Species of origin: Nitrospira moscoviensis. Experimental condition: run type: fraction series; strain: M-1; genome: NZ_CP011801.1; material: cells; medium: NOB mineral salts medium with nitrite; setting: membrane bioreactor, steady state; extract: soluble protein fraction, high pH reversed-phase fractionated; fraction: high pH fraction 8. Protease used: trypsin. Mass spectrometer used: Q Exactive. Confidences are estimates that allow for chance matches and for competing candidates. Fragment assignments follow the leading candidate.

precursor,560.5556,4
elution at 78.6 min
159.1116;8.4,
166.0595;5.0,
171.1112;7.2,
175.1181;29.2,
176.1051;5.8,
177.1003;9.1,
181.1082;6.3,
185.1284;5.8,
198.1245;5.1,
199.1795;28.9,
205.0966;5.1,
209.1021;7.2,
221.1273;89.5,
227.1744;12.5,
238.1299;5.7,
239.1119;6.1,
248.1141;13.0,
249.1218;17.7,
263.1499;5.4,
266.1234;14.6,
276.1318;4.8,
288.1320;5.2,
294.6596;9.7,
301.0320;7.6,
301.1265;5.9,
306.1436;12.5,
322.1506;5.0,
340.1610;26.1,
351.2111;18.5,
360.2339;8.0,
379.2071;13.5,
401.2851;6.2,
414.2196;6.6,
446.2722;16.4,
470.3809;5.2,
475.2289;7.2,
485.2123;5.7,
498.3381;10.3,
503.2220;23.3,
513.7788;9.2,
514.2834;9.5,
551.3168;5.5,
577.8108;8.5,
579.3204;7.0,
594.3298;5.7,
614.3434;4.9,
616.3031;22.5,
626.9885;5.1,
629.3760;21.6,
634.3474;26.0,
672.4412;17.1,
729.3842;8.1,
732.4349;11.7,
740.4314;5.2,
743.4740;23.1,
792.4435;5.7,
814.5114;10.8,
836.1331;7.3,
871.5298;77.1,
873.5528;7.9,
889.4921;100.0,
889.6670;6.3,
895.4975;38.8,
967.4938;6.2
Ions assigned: {"175.12": "y1", "401.29": "y3", "629.38": "y5", "792.44": "y6", "889.49": "y7", "513.78": "y8²⁺", "577.81": "y10²⁺", "634.35": "y11²⁺", "340.16": "b3", "503.22": "b4", "616.30": "b5", "729.38": "b6", "322.15": "b3-H2O", "485.21": "b4-H2O", "967.49": "b18-H2O²⁺", "475.23": "a4", "266.12": "int(GAH)", "379.21": "int(LGAH)", "514.28": "y8²⁺ 13C"}
Sequence: TTHYILGSVLGAHPYPMLIR
Confidence: secure, 99%
Calculated monoisotopic mass: 2238.1983 Da; Precursor mass error: -2.2 ppm; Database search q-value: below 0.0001; Source protein: Tryptophan synthase beta chain (trpB, A0A0K2GDL4); Protein's organism: Nitrospira moscoviensis